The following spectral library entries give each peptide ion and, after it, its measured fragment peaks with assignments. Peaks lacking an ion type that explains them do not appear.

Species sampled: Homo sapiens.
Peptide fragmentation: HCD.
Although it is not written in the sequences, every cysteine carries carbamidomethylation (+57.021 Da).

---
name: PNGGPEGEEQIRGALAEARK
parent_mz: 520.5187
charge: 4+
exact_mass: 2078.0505
mz: [102.0546, 147.1125, 159.0761, 184.1079, 187.0713, 212.1023, 227.1030, 269.1252, 287.6703, 309.1198, 326.1451, 374.2503, 406.1733, 423.2004, 486.2939, 503.2925, 516.0275, 516.2719, 542.8300, 552.2469, 574.3284, 585.3064, 592.2437, 598.3596, 606.8626, 609.2706, 661.3303, 662.3749, 671.3830, 696.8417, 735.9042, 738.3187, 764.4147, 819.9330, 828.9393]
i: [671, 134, 115, 139, 148, 319, 89, 103, 151, 143, 730, 292, 103, 140, 112, 321, 119, 107, 392, 142, 533, 281, 105, 114, 404, 135, 118, 164, 783, 118, 320, 107, 999, 170, 185]
ion: ["immonium E", "y1", "int. EG-28", "a2", "int. EG", "b2", "int. PE", "b3", "y5^2+", "b4-17", "b4", "y3", "b5-17", "b5", "y9^2+", "y4", "precursor-18^4+", "precursor-17^4+", "y10^2+", "b6", "y5", "y16^3+", "b7-17", "y11-17^2+", "y11^2+", "b7", "y19^3+", "y12-18^2+", "y12^2+", "b14^2+", "y13^2+", "b8", "y14^2+", "y15-18^2+", "y15^2+"]
Probability: 99%